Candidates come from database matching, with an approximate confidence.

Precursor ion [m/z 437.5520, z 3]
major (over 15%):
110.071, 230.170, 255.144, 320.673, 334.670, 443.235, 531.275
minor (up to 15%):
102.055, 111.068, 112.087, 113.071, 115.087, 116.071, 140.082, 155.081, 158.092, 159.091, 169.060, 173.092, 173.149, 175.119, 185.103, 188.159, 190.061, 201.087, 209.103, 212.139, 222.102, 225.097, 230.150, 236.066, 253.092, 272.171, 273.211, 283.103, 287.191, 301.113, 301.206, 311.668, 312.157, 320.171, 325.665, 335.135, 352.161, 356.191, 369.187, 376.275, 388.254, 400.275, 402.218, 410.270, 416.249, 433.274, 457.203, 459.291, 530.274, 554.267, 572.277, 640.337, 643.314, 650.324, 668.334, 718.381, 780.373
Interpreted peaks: 175.119 -> y1, 272.171 -> y2, 443.235 -> y4, 572.277 -> y5, 643.314 -> y6, 780.373 -> y7, 416.249 -> b1, 531.275 -> b2, 668.334 -> b3, 334.670 -> b3++, 158.092 -> y1-NH3, 255.144 -> y2-NH3, 369.187 -> y3-NH3, 554.267 -> y5-H2O, 650.324 -> b3-H2O, 325.665 -> b3-H2O++, 388.254 -> a1, 640.337 -> a3, 173.092 -> AE-CO internal, 201.087 -> AE internal, 209.103 -> HA internal, 225.097 -> DH-CO internal, 253.092 -> DH internal, 283.103 -> EGN-H2O internal, 301.113 -> EGN internal, 102.055 -> Imm-E, 110.071 -> Imm-H, 112.087 -> Imm-R-NH3, 159.091 -> Imm-W, 230.170 -> cleaved tag
Best match: [TMT6plex]-WDHAEGNPR
Conf.: 99%
Mods: a TMT 6/10/11-plex tag on the N-terminus
Calculated mass: 1309.6366 Da
Matched intensity: 71%
Cleavages seen: 7 of 8
Protein match: Collagen alpha-1(XII) chain (COL12A1, Q99715)
Location: 1864-1872
Organism: Homo sapiens

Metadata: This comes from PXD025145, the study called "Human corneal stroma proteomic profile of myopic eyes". Source species: Homo sapiens. Cross-sectional case-control study comparing the corneal stroma proteome of eyes with low versus high myopia, using lenticules removed during small incision lenticule extraction surgery. Nine eyes per group were pooled into three mixtures per group, labelled with TMT and analysed together in one multiplex split into fractions; key proteins were validated by PRM. Sample details: run type: fraction series; material: corneal stroma tissue (surgical lenticule); clinical group: myopia; tmt channels: low myopia (3 pools) and high myopia (3 pools); fraction: fraction 2. The digestion used trypsin. Run on Q Exactive, fragmented with HCD.